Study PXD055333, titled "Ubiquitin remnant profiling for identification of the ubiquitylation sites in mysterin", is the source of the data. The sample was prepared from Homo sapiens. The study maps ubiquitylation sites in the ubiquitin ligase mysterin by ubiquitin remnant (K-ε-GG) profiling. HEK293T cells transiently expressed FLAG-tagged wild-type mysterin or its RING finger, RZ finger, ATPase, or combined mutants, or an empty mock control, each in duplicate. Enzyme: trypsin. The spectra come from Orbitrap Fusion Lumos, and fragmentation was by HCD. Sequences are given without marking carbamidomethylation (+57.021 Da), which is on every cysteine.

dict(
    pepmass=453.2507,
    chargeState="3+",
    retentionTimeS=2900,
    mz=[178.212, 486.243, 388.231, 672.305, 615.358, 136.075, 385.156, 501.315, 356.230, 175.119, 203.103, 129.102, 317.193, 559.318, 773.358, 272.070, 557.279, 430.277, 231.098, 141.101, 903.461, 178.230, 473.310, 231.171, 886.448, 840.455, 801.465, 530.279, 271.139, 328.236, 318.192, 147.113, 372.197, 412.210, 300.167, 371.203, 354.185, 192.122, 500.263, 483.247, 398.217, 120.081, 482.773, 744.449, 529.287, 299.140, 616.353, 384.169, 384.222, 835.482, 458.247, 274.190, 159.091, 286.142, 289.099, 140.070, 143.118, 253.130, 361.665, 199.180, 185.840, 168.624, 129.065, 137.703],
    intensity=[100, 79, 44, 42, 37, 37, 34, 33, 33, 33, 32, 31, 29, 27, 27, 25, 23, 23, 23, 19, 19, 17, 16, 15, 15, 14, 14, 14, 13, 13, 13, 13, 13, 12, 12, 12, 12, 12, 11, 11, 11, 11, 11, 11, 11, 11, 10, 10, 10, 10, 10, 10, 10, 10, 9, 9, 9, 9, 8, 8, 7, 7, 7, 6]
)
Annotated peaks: y1 +R at 175.119 | y2 +V at 274.190 | y3 +N at 388.231 | y4 +I at 501.315 | y5 +N at 615.358 | b2 +QC at 289.099 | b5²⁺ +LVK(gg) at 372.197 | y3-NH3 at 371.203 | b2-NH3 at 272.070 | b3-H2O at 384.169 | b3-NH3 at 385.156
Rank 1: QCLVK(gg)NINVR
Conf.: 0.99
Lower-ranked matches: none found
Molecular formula: C56H100N20O17S; Calculated mass: 1356.7296 Da; Precursor mass error: +0.5 ppm; Explained intensity: 21%; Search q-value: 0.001; Protein: Sister chromatid cohesion protein PDS5 homolog B (PDS5B, Q9NTI5); Protein positions: 960-969; Residues whose order the peaks leave open: Q1-C2, L3-K5